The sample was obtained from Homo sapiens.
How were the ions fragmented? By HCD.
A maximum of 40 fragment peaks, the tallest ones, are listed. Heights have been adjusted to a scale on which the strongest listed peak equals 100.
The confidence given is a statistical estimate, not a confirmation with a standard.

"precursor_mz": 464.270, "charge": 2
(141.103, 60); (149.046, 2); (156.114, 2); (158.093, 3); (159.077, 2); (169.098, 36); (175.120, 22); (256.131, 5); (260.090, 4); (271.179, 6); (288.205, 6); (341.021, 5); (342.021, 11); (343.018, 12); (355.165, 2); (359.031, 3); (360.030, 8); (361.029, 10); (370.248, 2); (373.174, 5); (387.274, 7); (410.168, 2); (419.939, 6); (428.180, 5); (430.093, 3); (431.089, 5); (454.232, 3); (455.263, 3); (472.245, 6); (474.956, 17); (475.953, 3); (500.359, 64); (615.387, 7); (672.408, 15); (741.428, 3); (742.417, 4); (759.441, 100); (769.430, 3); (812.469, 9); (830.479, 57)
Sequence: PASGDLVIR (prob. 99%)
Chemical formula: C40H70N12O13; Matched intensity: 81%; Bond coverage: 8 of 8; Protein: Kinesin-like protein KIF22 (KIF22, Q14807); Position in protein: 190-198; Protein's organism: Homo sapiens; Observed mass: 926.525 Da
Ions assigned:
759.44: y7
500.36: y4
141.10: a2
830.48: y8
169.10: b2
175.12: y1
672.41: y6
812.47: y8-18
387.27: y3
615.39: y5
271.18: y2-17
288.21: y2
373.17: int SGDL
256.13: b3
428.18: b5
260.09: int SGD
742.42: y7-17
741.43: y7-18
455.26: prec-18^2+
158.09: y1-17
410.17: b5-18
159.08: int AS
370.25: y3-17